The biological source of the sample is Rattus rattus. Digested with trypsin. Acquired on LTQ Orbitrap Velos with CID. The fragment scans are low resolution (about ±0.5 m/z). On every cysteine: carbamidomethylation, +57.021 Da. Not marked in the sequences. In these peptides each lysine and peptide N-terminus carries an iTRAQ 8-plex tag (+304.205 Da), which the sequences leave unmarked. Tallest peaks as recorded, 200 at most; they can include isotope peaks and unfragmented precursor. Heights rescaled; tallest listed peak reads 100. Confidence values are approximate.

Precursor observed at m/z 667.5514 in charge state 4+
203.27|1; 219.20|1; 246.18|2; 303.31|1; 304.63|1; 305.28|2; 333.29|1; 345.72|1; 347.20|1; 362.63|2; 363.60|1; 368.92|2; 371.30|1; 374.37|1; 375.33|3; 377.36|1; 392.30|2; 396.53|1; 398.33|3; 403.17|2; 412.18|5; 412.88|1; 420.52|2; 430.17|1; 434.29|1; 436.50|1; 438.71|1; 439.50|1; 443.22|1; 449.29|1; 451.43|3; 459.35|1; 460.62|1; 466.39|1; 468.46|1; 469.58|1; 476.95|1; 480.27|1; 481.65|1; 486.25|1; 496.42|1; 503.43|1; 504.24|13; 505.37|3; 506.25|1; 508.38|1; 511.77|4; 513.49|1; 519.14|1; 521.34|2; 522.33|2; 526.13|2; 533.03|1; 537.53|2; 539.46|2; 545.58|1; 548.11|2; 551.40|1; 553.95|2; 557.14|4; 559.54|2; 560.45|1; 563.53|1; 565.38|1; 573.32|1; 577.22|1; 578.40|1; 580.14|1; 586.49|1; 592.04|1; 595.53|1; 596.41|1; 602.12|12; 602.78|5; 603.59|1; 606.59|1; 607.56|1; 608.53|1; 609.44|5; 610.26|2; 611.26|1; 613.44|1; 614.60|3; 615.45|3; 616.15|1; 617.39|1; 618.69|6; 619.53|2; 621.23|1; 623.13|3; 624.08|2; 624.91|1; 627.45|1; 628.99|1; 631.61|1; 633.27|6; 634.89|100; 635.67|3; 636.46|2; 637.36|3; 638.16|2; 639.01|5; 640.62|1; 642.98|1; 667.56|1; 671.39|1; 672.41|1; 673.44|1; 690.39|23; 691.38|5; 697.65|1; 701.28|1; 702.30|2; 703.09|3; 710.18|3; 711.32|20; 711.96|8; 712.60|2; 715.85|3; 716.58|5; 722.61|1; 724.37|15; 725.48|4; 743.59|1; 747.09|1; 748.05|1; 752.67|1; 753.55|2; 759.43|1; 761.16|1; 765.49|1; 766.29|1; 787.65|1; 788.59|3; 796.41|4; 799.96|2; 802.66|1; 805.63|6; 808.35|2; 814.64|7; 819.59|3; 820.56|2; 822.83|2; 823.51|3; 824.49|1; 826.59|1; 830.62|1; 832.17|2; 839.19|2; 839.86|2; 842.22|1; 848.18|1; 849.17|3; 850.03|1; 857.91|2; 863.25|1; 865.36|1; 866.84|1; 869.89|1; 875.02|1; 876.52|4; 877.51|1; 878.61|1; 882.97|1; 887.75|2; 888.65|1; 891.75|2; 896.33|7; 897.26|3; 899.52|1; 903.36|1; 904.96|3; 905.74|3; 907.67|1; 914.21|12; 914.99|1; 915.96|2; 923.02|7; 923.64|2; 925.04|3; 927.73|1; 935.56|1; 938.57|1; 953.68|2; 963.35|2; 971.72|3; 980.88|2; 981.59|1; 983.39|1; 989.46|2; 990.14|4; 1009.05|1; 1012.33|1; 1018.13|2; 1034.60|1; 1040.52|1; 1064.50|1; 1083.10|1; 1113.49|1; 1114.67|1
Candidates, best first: none found